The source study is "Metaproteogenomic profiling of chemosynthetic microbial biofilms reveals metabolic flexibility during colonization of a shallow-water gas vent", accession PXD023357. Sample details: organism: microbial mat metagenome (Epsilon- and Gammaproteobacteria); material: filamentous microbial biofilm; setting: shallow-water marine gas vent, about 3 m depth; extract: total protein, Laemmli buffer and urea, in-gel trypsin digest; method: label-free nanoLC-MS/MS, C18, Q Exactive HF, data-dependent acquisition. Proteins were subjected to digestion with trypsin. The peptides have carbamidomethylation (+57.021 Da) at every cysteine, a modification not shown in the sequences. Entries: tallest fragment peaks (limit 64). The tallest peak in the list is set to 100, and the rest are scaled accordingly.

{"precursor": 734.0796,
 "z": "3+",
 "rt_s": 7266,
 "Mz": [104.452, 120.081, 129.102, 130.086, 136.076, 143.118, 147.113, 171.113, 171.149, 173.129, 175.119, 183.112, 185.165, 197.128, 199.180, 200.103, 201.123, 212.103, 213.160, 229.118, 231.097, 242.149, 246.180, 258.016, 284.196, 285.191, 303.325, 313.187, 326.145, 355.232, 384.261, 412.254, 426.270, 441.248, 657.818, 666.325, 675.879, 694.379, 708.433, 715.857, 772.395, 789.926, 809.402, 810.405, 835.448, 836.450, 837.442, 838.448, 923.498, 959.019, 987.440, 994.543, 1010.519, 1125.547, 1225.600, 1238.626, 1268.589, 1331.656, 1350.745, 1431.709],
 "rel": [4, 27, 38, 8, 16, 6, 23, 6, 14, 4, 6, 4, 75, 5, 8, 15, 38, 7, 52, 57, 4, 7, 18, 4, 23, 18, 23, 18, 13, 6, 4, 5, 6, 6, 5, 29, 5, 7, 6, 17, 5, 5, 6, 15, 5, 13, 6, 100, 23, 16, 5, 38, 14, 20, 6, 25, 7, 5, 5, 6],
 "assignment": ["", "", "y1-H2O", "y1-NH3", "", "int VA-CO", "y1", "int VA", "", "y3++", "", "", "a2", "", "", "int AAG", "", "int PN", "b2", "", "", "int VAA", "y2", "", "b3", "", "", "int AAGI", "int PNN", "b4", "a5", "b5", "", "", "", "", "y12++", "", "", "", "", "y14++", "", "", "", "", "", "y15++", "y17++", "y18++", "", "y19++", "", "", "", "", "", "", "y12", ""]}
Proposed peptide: LVAAGIPNNPPRWPEATAVVK (very high)
PTMs: none | Molecular formula: C101H162N28O27 | Error: +0.2 ppm | Backbone bonds with an ion: 10 of 20 | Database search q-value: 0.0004 | Stretches of unproven order: L1-V2, P10-A18